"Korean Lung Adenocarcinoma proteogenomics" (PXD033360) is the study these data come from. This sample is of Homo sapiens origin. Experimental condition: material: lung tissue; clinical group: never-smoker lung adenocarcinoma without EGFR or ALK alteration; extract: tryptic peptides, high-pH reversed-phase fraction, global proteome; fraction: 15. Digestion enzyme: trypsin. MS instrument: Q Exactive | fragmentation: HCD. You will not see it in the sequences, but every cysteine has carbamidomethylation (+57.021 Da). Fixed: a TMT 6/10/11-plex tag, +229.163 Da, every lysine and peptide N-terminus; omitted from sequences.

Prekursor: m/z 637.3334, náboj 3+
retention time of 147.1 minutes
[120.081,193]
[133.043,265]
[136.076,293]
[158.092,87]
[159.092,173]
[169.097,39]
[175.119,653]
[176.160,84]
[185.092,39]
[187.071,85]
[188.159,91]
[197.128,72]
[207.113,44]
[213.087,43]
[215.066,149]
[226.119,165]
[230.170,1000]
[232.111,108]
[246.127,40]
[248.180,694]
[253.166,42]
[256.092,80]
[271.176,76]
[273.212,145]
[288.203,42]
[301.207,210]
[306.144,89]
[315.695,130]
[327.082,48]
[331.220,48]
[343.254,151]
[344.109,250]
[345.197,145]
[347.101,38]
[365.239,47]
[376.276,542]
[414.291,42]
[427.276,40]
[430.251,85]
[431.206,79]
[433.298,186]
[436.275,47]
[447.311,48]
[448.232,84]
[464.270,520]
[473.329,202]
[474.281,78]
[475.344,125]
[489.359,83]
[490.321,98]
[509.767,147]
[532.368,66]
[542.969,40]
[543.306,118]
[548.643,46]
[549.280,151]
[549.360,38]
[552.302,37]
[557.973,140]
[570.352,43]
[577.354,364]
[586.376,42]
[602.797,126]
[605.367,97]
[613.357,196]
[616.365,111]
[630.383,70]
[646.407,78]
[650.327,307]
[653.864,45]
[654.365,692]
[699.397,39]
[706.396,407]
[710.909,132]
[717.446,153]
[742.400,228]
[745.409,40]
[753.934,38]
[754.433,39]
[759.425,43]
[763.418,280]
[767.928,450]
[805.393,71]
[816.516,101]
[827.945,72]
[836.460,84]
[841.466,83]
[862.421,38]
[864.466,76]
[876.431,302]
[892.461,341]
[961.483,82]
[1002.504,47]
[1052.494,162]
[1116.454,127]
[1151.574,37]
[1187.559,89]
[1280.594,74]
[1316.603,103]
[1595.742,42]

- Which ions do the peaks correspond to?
  175.119 y1; 331.220 y2; 630.383 y4; 315.695 y4^2; 759.425 y5; 509.767 y7^2; 602.797 y9^2; 805.393 y12^2; 301.207 b1; 464.270 b2; 577.354 b3; 706.396 b4; 763.418 b5; 892.461 b6; 1052.494 b7; 1280.594 b9; 158.092 y1-NH3; 427.276 y3-NH3; 613.357 y4-NH3; 742.400 y5-NH3; 841.466 y6-NH3; 1187.559 y9-NH3; 1316.603 y10-NH3; 745.409 b5-H2O; 273.212 a1; 436.275 a2; 549.360 a3; 864.466 a6; 347.101 internal GEC; 133.043 imm C(cam); 136.076 imm Y; 159.092 imm W; 230.170 whole tag

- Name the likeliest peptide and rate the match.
  AYLEGECVEWLRR
Probability: 0.99

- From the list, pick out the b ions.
  b1, b2, b3, b4, b5, b6, b7 and b9.

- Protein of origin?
  HLA class I histocompatibility antigen, B alpha chain (HLA-B, P01889), residues 182 to 194.